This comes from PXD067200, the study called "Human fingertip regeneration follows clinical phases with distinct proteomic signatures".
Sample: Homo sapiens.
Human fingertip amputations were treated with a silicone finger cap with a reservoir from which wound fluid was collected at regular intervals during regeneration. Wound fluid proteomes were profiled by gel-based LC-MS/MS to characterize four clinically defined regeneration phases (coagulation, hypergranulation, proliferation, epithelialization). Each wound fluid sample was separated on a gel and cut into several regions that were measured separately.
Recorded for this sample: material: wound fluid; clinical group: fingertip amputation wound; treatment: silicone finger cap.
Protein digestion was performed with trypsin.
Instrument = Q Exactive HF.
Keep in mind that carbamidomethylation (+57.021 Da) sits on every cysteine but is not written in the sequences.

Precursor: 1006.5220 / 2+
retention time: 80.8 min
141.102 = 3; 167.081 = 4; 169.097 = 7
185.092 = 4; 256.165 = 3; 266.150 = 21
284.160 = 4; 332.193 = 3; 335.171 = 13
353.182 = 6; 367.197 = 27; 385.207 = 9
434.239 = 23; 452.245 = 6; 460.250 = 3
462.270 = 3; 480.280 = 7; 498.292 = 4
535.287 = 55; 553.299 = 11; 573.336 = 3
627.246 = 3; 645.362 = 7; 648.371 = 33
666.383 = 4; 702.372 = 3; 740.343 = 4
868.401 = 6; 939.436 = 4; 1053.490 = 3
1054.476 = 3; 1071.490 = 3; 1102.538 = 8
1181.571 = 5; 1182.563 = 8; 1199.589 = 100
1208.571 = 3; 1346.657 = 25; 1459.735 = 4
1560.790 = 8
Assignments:
332.193,y3 +ANK
460.250,y4 +Q
573.336,y5 +L
702.372,y6 +E
1102.538,y10
1199.589,y11 +P
1346.657,y12 +F
1459.735,y13 +L
1560.790,y14 +T
169.097,b2 +[+26.0157]-AA
266.150,b3 +P
353.182,b4 +S
452.245,b5 +V
553.299,b6 +T
666.383,b7 +L
1181.571,y11-H2O
1182.563,y11-NH3
335.171,b4-H2O
434.239,b5-H2O
535.287,b6-H2O
648.371,b7-H2O
141.102,a2
167.081,internal PS-H2O
185.092,internal PS
284.160,internal PSV
385.207,internal PSVT
498.292,internal PSVTL
645.362,internal PSVTLF
Proposed sequence: [+26.0157]-AAPSVTLFPPSSEELQANK
Chance of being right: 90%
Error: +1.6 ppm | Matched intensity: 85% | Backbone bonds with an ion: 12 of 18 | Stretches of unproven order: A1-A2, P10-E13, A17-K19